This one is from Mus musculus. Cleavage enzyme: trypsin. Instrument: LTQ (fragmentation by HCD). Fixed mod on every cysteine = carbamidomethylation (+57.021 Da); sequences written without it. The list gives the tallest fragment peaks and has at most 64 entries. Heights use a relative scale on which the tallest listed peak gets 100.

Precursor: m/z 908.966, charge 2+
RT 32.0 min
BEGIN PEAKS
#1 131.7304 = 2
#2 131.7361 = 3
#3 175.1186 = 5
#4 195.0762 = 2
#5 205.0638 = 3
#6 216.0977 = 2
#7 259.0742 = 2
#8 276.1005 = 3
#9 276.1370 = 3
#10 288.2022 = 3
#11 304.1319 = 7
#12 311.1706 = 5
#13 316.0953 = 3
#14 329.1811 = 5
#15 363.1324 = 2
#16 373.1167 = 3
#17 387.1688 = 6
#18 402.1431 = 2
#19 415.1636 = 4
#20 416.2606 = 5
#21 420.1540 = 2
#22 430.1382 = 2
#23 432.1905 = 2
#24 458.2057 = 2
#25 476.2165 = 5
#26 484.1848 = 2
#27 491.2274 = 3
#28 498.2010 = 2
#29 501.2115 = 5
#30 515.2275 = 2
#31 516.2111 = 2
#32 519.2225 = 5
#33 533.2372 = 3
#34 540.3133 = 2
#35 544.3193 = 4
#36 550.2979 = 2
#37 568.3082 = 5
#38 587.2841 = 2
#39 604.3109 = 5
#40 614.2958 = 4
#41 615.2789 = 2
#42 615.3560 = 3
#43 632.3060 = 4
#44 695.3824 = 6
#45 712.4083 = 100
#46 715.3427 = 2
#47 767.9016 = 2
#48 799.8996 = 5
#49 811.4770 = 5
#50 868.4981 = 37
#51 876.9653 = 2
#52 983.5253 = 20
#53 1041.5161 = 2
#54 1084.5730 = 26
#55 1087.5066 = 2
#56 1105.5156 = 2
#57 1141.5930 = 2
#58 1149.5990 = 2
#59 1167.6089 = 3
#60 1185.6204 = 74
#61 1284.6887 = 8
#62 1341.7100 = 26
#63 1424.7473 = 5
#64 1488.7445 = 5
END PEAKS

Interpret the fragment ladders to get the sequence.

Charge 2+ and m/z 908.966 put the neutral mass of the precursor at 1815.917 Da.

y ions: C-terminus first, starting mass water plus a proton (19.018):
y1 175.1186: +156.1008 = R
y2 288.2022: +113.0836 = L/I
y3 416.2606: +128.0584 = Q
y4 544.3193: +128.0587 = Q
y5 615.3560: +71.0367 = A
y6 712.4083: +97.0523 = P
y7 811.4770: +99.0687 = V
y8 868.4981: +57.0211 = G
y9 983.5253: +115.0272 = D
y10 1084.5730: +101.0477 = T
y11 1185.6204: +101.0474 = T
y12 1284.6887: +99.0683 = V
y13 1341.7100: +57.0213 = G
y14 1488.7445: +147.0345 = M(+15.99)
What remains between the final y ion and the whole peptide (MH+)? 328.18 = a gap (residues unknown)

b-ion ladder, read starting at the N-terminus, from a single proton (1.007):
b ion 329.1811: +328.1738 = a gap (residues unknown)
b ion 476.2165: +147.0354 = M(+15.99)
b ion 533.2372: +57.0207 = G
b ion 632.3060: +99.0688 = V
b ion 1105.5156: +473.2096 = a gap (residues unknown)

Together the steps give <328.1738>M(ox)GVTTDGVPAQQLR, with each open stretch written as its mass. Each L may be isoleucine.

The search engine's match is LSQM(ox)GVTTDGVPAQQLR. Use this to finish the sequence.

Gap 328.1738 -> LSQ (328.175)
Its calculated mass is 1815.915 Da, and the precursor gives 1815.917.

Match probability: 99%
Matched peaks: 175.1186 -> y1; 288.2022 -> y2; 416.2606 -> y3; 544.3193 -> y4; 615.3560 -> y5; 712.4083 -> y6; 811.4770 -> y7; 868.4981 -> y8; 983.5253 -> y9; 1084.5730 -> y10; 1185.6204 -> y11; 1284.6887 -> y12; 1341.7100 -> y13; 1488.7445 -> y14; 329.1811 -> b3; 476.2165 -> b4; 533.2372 -> b5; 632.3060 -> b6; 1105.5156 -> b11; 695.3824 -> y6-17; 1167.6089 -> y11-18; 1424.7473 -> y14-64; 799.8996 -> y15-18(2+); 311.1706 -> b3-18; 458.2057 -> b4-18; 515.2275 -> b5-18; 516.2111 -> b5-17; 568.3082 -> b6-64; 614.2958 -> b6-18; 615.2789 -> b6-17; 715.3427 -> b7-18; 1041.5161 -> b11-64; 1087.5066 -> b11-18; 604.3109 -> a6; 876.9653 -> parent-64(2+); 205.0638 -> int(M(ox)G); 216.0977 -> int(SQ); 276.1005 -> int(QM(ox)); 304.1319 -> int(M(ox)GV); 363.1324 -> int(SQM(ox)); 420.1540 -> int(SQM(ox)G); 432.1905 -> int(QM(ox)GV)